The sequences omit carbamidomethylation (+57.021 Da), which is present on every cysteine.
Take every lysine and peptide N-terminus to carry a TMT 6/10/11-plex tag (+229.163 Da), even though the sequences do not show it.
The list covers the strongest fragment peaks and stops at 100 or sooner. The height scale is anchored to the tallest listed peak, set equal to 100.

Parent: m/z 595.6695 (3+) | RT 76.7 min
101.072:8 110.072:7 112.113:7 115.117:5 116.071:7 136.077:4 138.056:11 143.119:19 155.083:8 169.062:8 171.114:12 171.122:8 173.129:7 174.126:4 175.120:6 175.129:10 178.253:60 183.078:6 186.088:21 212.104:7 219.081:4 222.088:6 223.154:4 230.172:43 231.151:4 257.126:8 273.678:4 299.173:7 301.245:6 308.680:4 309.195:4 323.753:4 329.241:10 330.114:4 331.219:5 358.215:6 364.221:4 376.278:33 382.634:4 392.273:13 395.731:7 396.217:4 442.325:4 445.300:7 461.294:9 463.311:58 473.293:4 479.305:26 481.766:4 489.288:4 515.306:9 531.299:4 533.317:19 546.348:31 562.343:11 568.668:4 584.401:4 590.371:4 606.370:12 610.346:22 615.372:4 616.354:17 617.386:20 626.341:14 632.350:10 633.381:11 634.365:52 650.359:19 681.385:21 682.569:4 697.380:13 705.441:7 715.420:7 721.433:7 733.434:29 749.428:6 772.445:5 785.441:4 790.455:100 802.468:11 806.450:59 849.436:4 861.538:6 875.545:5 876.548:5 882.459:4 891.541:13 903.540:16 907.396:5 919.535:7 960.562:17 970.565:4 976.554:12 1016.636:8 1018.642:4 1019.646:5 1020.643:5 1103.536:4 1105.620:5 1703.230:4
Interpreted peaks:
- immonium Q, 101.072
- y2-H2O²⁺, 223.154
- cleaved tag, 230.172
- int(GQA), 257.126
- int(LGQ), 299.173
- b1, 331.219
- y1, 376.278
- y2-H2O, 445.300
- y2, 463.311
- b3-H2O, 515.306
- b3, 533.317
- a4, 606.370
- b4-H2O, 616.354
- y3, 626.341
- b4, 634.365
- y4, 697.380
- a5, 705.441
- b5-H2O, 715.420
- b5, 733.434
- b6-H2O, 772.445
- b6, 790.455
- a7, 875.545
- a7 iso1, 876.548
- y6, 882.459
- b7, 903.540
- b8, 960.562
Top hit: TTTTVGLGQAM(diox)SK
Estimated confidence: good, 90%
Modifications: dioxidation on M11
Bond coverage: 11 of 12
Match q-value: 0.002
Protein match: Formate--tetrahydrofolate ligase 1 (fhs1, Q251P8)
Species: Desulfitobacterium hafniense
Measured neutral mass: 1783.987 Da

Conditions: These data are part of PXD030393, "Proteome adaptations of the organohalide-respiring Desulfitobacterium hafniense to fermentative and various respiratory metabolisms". The sample comes from Desulfitobacterium hafniense DCB-2. Recorded for this sample: strain: DCB-2; material: cells; extract: OFF-Gel peptide fraction; fraction: 08. Digestion protease: trypsin. Data were collected with HCD fragmentation on Orbitrap Fusion Lumos.